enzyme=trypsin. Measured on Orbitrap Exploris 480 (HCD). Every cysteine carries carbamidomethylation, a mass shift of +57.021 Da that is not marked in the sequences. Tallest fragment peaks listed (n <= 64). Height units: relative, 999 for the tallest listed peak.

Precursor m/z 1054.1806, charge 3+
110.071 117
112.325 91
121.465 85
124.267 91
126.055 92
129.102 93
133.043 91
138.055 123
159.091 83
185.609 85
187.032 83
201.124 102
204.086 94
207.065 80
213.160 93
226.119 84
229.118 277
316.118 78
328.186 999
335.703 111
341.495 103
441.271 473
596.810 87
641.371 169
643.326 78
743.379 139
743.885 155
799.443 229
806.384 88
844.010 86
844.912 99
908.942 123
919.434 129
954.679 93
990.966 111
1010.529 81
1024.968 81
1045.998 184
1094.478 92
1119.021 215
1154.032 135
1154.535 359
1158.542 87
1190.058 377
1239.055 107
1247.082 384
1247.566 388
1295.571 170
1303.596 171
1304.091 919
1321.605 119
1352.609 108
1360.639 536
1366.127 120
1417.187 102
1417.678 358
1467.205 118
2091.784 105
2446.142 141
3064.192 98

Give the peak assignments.
335.703: y5++, 799.443: y6 +E, 643.326: y10++, 743.379: y12++ +SI, 908.942: y15++ +ESN[+0.9840], 1119.021: y18++ +EQY, 1154.535: y19++ +A, 1190.058: y20++ +A, 1247.082: y21++ +N, 1304.091: y22++ +N, 1360.639: y23++ +I, 1417.187: y24++ +L, 229.118: b2 +ID, 328.186: b3 +V, 441.271: b4 +L, 1010.529: y8-NH3, 1045.998: y17-NH3++, 1295.571: y22-NH3++, 201.124: a2, 213.160: int VL, 743.885: y12++ isotope

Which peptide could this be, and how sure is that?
{"IDVLINNAAEQYESN[+0.9840]SIEEIDEPRLER": "95%"}